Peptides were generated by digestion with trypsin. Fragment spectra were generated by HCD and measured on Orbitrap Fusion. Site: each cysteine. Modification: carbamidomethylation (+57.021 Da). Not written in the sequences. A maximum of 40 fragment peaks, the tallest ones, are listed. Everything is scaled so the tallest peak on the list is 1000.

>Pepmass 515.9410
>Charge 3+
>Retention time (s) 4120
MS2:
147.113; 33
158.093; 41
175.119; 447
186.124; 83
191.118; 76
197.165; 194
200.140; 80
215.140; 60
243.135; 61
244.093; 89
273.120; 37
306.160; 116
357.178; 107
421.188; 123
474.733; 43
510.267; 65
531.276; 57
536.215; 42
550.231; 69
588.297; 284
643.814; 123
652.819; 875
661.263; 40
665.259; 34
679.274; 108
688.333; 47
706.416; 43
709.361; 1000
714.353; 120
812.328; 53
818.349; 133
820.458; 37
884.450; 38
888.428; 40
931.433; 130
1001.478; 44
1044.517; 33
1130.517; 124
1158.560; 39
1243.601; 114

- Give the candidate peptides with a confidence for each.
  KIENIIREEMDR - high, 99%

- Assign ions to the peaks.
  158.093	y1-NH3
175.119	y1
215.140	int IE-CO
243.135	int IE
244.093	int EN
273.120	y2-NH3
357.178	int IEN
421.188	y3
474.733	y7++
510.267	precursor-NH3+++
531.276	y8++
550.231	y4
588.297	y9++
643.814	y10-H2O++
652.819	y10++
661.263	y5-H2O
679.274	y5
709.361	y11++
818.349	y6-NH3
931.433	y7-NH3
1044.517	y8-NH3
1158.560	y9-NH3

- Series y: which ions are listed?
  y1, y3, y4, y5, y7, y8, y9, y10 and y11.

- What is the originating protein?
  Proline--tRNA ligase (proS, D5RFE3), residues 52 to 63.

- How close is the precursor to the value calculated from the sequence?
  By calculation the m/z is 515.9400, which means an error of +2.0 ppm.

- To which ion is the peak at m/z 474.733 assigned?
  What appears at m/z 474.733 is y7++, namely the last 7 residues (IREEMDR), charge 2+.